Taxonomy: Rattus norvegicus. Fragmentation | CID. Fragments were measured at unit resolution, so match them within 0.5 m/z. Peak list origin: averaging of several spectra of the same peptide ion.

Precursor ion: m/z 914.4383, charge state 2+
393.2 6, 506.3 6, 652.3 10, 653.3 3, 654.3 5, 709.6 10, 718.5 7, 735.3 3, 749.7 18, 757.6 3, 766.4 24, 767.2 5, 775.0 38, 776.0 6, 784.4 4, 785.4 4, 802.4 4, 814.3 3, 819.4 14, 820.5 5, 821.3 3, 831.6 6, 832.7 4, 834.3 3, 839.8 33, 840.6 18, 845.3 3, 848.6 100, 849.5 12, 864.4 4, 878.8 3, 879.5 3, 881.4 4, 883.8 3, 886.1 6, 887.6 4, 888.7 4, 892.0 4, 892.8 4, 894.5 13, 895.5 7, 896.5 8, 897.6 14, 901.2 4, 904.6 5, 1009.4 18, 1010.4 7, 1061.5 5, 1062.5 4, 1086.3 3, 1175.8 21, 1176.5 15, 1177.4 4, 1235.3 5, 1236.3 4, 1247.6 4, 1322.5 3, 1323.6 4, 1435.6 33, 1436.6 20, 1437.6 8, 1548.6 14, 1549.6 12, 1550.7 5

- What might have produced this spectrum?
  HIAQMANQDPESILFN
Probability correct: 0.99
Could also be: none in contention

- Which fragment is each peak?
  * 393.2 = y3
* 506.3 = y4
* 652.3 = b6
* 653.3 = b6 isotope
* 766.4 = b7
* 775.0 = b14++
* 802.4 = y7-NH3
* 819.4 = y7
* 820.5 = y7 isotope
* 848.6 = b15++
* 894.5 = b8
* 895.5 = b8 isotope
* 1009.4 = b9
* 1010.4 = b9 isotope
* 1176.5 = y10
* 1177.4 = y10 isotope
* 1247.6 = y11
* 1322.5 = b12
* 1435.6 = b13
* 1436.6 = b13 isotope
* 1548.6 = b14
* 1549.6 = b14 isotope

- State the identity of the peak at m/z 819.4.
  That's y7 at m/z 819.4, in other words the last 7 residues (PESILFN), charge 1+.

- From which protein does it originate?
  H(+)/Cl(-) exchange transporter 5 (Clcn5, P51796), residues 801 to 816.

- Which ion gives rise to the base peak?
  m/z 848.6 is assigned as b15++, that is, the first 15 residues (HIAQMANQDPESILF), charge 2+.